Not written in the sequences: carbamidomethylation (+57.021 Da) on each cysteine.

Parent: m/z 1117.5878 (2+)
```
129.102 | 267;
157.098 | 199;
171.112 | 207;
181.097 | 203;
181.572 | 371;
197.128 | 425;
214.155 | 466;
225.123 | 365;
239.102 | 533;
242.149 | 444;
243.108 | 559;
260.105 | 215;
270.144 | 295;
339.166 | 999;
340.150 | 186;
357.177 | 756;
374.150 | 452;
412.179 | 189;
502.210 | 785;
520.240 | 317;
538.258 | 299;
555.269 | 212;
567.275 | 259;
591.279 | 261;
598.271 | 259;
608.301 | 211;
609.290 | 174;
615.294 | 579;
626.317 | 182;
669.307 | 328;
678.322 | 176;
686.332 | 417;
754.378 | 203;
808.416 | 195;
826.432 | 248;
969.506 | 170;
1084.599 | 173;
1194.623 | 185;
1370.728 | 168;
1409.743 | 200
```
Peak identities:
239.102: y2 +GY
242.149: b2 +QL
357.177: b3 +D
555.269: b5 +PT
626.317: b6 +A
826.432: b8 +SI
225.123: b2-NH3
339.166: b3-H2O
340.150: b3-NH3
538.258: b5-NH3
608.301: b6-H2O
609.290: b6-NH3
808.416: b8-H2O
1194.623: b12-NH3
214.155: a2
129.102: GV-CO internal
157.098: GV internal
171.112: IG internal
270.144: PTA internal
Suggested sequence: QLDPTASISAKVNNSSLIGVGY (90%)
Monoisotopic mass: 2233.1590 Da
Mass error: +0.9 ppm
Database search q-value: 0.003
Species: Homo sapiens

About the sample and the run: Organism of origin: Homo sapiens. Digestion enzyme: chymotrypsin. The mass spectrometer used was Orbitrap Eclipse, with HCD as the fragmentation method.